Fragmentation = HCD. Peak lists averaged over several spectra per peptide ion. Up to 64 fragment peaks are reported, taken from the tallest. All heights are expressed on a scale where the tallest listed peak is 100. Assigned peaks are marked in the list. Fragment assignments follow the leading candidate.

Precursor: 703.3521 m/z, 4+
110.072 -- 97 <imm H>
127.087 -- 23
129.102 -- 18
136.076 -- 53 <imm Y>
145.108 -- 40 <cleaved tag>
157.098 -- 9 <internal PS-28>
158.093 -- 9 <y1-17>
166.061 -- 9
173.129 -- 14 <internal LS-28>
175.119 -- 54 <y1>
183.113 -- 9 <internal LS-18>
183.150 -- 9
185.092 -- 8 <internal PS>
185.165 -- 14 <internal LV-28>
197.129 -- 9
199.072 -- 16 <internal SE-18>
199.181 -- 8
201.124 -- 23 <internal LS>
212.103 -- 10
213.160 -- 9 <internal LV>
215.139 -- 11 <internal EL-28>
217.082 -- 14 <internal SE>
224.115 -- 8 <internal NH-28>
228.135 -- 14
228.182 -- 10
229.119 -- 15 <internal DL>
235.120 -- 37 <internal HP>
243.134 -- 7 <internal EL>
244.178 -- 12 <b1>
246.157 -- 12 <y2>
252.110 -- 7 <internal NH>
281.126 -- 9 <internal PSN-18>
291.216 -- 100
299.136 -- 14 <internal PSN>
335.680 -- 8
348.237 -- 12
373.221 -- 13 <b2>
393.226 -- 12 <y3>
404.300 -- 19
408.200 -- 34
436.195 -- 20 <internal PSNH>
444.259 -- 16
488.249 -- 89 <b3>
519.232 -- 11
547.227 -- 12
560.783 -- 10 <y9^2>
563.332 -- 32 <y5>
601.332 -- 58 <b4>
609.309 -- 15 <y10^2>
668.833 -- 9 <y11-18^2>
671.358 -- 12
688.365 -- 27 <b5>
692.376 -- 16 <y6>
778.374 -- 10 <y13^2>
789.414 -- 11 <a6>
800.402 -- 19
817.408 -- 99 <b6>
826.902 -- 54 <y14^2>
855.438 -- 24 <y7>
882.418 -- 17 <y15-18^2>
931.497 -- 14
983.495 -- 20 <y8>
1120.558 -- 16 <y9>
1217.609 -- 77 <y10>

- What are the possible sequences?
  (itraq4)-VEDLSELVEPSNHPHQYEGIFAR
Estimated confidence: 0.99